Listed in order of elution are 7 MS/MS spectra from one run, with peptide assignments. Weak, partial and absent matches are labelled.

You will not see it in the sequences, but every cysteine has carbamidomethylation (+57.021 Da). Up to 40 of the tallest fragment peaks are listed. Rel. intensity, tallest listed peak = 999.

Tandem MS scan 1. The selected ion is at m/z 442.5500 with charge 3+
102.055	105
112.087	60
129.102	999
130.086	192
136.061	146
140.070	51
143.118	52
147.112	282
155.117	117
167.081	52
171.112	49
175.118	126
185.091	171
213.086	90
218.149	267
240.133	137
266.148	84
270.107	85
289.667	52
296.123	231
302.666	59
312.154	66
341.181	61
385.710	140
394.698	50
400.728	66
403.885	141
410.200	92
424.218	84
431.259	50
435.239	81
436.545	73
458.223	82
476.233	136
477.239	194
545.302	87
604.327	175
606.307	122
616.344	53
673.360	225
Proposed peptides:
1. ETKS[+79.9663]PVKEEAK, probability 95%
Modifications: phosphorylation on S4
Precursor error: +0.5 ppm
Source protein: Neurofilament heavy polypeptide (Nefh, P16884)
Organism: Rattus norvegicus
Assignments:
mz,ion
147.112,y1
218.149,y2
476.233,y4
604.327,y5
302.666,y5++
400.728,y7++
129.102,y1-H2O
130.086,y1-NH3
458.223,y4-H2O
435.239,y8-H3PO4++
213.086,b2-H2O
341.181,b3-H2O
102.055,a1
436.545,prec-H2O+++

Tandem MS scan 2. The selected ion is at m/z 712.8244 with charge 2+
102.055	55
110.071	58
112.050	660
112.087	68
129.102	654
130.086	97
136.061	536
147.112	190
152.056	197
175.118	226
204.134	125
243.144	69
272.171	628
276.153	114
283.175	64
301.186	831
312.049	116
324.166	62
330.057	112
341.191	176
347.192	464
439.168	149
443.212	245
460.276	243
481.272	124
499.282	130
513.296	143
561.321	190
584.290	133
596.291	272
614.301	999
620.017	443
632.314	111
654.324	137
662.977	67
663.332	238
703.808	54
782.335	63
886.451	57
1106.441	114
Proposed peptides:
1. KNS[+79.9663]ETGSAAPTPGK, probability 65%
2. KNSETGS[+79.9663]AAPTPGK, probability 15%
3. KNSET[+79.9663]GSAAPTPGK, probability 10%
The peaks do not settle the modification site.
Source protein: Src homology 2 domain containing E (She, A0A8I5Y6C5)
Organism: Rattus norvegicus
Assignments under the best match:
mz,ion
147.112,y1
204.134,y2
301.186,y3
499.282,y5
886.451,y10
243.144,b2
129.102,y1-H2O
130.086,y1-NH3
283.175,y3-H2O
481.272,y5-H2O
1106.441,b11-H2O
102.055,imm(E)

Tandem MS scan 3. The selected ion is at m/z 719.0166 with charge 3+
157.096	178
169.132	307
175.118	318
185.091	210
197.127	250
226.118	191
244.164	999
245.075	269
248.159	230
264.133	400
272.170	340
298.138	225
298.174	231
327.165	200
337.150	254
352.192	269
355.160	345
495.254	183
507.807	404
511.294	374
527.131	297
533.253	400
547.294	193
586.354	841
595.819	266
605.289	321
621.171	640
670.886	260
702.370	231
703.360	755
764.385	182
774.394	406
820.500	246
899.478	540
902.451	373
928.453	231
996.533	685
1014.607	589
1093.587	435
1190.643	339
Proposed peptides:
1. GAS[+79.9663]PVTPSSTPPPPTDPQLTK, probability 35%
2. GASPVT[+79.9663]PSSTPPPPTDPQLTK, probability 30%
3. GASPVTPSST[+79.9663]PPPPTDPQLTK, probability 10%
4. GASPVTPSS[+79.9663]TPPPPTDPQLTK, probability 5%
The peaks do not settle the modification site.
Source protein: Centrosomal protein 170B (Cep170b, D4A1G8)
Organism: Rattus norvegicus
Assignments under the best match:
mz,ion
248.159,y2
586.354,y5
899.478,y8
996.533,y9
1093.587,y10
547.294,y10++
1190.643,y11
595.819,y11++
495.254,b6-H3PO4
298.174,int(PVT)
605.289,int(PPPPTD)

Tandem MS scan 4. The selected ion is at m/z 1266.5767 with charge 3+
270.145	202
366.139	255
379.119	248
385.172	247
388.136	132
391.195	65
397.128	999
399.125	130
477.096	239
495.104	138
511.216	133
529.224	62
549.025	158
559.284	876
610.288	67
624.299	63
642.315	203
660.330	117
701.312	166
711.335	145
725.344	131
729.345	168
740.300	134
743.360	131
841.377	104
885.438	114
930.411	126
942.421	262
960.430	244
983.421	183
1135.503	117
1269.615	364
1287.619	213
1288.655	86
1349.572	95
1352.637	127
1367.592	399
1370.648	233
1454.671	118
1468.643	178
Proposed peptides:
1. SATPATDGSATPATDGSVTPATDGSITPATDGSVT[+79.9663]PATDR, probability 55%
Assignments:
mz,ion
391.195,y3
559.284,y5
740.300,y6
983.421,y9
1367.592,y13
1468.643,y14
701.312,b8
960.430,b11
885.438,y9-H3PO4
1269.615,y13-H3PO4
1349.572,y13-H2O
1370.648,y14-H3PO4
841.377,b10-H2O
942.421,b11-H2O
270.145,int(ATP)
385.172,int(PATD)
529.224,int(PATDGS)

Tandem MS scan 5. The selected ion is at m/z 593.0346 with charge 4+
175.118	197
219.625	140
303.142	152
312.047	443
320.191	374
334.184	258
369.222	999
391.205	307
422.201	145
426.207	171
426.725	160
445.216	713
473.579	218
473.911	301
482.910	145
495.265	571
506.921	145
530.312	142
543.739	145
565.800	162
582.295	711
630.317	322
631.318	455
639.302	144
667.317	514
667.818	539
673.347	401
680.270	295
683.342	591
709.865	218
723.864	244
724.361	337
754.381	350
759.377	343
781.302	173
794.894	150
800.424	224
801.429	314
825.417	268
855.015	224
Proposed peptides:
1. YRPLHNAASHEGLAATSGS[+79.9663]PPR, probability 99%
Modifications: phosphorylation on S19
Precursor error: +0.8 ppm
Source protein: Sterile alpha motif domain-containing protein 14 (Samd14, Q5BJU3)
Organism: Rattus norvegicus
Assignments:
mz,ion
175.118,y1
369.222,y3
680.270,y6
530.312,b4
334.184,b5++
391.205,b6++
426.725,b7++
426.207,b11+++
667.317,b12++
445.216,b12+++
723.864,b13++
482.910,b13+++
759.377,b14++
794.894,b15++
219.625,y4-H3PO4++
495.265,y5-H3PO4
582.295,y6-H3PO4
683.342,y7-H3PO4
754.381,y8-H3PO4
825.417,y9-H3PO4
631.318,y13-H3PO4++
303.142,b2-NH3
667.818,b12++ 13C
724.361,b13++ 13C

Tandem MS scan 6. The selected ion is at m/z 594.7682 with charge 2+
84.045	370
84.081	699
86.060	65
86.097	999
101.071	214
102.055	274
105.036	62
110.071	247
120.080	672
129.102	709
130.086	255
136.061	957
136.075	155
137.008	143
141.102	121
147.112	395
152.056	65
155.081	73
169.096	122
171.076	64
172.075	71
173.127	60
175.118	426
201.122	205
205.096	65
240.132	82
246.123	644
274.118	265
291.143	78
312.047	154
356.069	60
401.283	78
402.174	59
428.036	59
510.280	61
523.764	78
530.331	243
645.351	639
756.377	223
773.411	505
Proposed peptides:
1. TS[+79.9663]FQDELIR, probability 80%
2. T[+79.9663]SFQDELIR, probability 15%
The peaks do not settle the modification site.
Assignments under the best match:
mz,ion
175.118,y1
401.283,y3
530.331,y4
645.351,y5
773.411,y6
756.377,y6-NH3
171.076,b2-H3PO4
84.045,imm(E-H2O)
86.097,imm(L/I)
101.071,imm(Q)
102.055,imm(E)
120.080,imm(F)

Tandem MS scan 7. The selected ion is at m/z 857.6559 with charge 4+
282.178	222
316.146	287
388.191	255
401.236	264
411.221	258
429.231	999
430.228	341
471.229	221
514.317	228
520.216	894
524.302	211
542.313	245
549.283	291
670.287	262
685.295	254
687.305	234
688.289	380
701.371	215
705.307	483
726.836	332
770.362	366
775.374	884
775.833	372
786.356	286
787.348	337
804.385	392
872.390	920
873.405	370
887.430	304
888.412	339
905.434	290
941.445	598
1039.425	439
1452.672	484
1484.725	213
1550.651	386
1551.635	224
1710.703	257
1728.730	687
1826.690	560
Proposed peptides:
1. VTEFNNVTPLSEEEVASIKDVSPS[+79.9663]PETETAK, probability 60%
Assignments:
mz,ion
549.283,y5
775.374,y7
388.191,y7++
1039.425,y9
520.216,y9++
705.307,b6
804.385,b7
905.434,b8
430.228,y4-H2O
941.445,y9-H3PO4
471.229,y9-H3PO4++
687.305,b6-H2O
688.289,b6-NH3
787.348,b7-NH3
888.412,b8-NH3
685.295,int(PLSEEE)

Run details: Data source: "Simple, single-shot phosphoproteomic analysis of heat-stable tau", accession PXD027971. The study's record names Macaca mulatta and Rattus norvegicus. The protease used was trypsin. Acquisition instrument: Q Exactive.